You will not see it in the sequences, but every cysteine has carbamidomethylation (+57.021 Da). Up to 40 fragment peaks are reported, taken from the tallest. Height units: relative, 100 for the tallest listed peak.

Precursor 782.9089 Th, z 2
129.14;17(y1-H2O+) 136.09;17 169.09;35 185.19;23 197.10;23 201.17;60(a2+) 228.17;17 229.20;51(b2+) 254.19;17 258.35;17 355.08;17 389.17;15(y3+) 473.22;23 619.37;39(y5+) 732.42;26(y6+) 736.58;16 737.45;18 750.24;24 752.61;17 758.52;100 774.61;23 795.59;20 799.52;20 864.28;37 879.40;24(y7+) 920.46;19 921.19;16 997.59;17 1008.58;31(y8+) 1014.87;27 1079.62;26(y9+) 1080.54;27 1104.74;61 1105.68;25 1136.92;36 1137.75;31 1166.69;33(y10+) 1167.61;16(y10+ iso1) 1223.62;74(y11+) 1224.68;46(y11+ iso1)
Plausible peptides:
1. LDIGSAEFITELEK 0.99
Mods: none | Chemical formula: C70H113N15O25 | Monoisotopic mass: 1563.8032 Da | Backbone bonds with an ion: 9 of 13 | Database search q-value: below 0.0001 | Residues whose order the peaks leave open: L1-D2, T10-E11, L12-K14

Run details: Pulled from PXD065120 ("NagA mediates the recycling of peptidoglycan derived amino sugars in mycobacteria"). Sample from Mycolicibacterium smegmatis. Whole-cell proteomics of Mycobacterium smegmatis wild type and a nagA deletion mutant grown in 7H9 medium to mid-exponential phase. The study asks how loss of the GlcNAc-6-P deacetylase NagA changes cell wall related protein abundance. Proteins were cut into peptides with trypsin. Source instrument: Orbitrap Fusion. MS2 resolution: low (0.5 m/z tolerance).